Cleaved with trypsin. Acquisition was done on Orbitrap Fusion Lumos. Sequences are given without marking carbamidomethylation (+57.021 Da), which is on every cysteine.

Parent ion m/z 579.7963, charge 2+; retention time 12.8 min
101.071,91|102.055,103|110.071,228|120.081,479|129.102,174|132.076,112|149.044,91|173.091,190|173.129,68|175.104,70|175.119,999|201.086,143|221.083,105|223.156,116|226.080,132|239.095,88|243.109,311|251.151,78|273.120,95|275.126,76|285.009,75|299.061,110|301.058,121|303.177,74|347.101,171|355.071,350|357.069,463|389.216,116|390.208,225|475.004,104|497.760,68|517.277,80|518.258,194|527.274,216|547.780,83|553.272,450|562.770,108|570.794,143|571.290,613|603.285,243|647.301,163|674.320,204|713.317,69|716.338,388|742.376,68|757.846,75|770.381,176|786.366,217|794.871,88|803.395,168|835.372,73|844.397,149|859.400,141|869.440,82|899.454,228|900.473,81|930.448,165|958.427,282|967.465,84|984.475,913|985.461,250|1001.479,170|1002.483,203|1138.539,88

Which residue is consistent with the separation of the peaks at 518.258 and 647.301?
They sit 129.043 apart, and that matches glutamate (E) (residue mass 129.043).

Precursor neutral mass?
Taking the proton mass 1.00728 off the m/z and then multiplying by 2 gives 1157.578 Da.

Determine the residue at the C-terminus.
R (arginine).

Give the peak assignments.
101.071 [imm. Q], 102.055 [imm. E], 175.119 [y1], 226.080 [b2-NH3], 243.109 [b2], 273.120 [y2-NH3], 389.216 [y3], 518.258 [y4], 570.794 [prec-H2O^2+], 571.290 [prec-NH3^2+], 647.301 [y5], 770.381 [b6], 803.395 [y6], 869.440 [b7], 899.454 [y7-NH3], 984.475 [b8]

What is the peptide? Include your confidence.
NQLREEVDR (confidence 99%)

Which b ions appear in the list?
b2, b6, b7 and b8.